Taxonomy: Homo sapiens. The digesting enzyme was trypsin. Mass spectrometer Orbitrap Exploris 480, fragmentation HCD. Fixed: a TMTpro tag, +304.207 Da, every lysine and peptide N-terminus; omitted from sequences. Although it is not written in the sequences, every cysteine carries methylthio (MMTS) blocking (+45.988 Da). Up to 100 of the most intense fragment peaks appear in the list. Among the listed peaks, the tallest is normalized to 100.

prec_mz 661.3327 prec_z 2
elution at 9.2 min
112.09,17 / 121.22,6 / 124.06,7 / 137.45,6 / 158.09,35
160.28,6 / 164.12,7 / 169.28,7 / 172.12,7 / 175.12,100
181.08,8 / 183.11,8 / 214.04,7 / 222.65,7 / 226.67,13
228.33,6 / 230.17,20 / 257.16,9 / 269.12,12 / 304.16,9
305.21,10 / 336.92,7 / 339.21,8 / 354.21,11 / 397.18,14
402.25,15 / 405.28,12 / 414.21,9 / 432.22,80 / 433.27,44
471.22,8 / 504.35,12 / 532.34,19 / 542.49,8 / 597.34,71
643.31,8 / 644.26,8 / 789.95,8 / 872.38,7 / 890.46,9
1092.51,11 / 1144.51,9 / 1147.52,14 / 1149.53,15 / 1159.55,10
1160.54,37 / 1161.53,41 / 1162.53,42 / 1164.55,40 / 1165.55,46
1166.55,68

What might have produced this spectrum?
QVENDQER [almost certain]

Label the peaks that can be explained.
- immonium R-NH3, 112.09
- y1-NH3, 158.09
- y1, 175.12
- y2, 304.16
- cleaved tag, 305.21
- a1, 405.28
- y3-H2O, 414.21
- y3, 432.22
- b1, 433.27
- a2, 504.35
- b2, 532.34
- y5-NH3, 644.26
- y7-NH3, 872.38
- b5, 890.46

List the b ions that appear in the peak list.
b1, b2 and b5.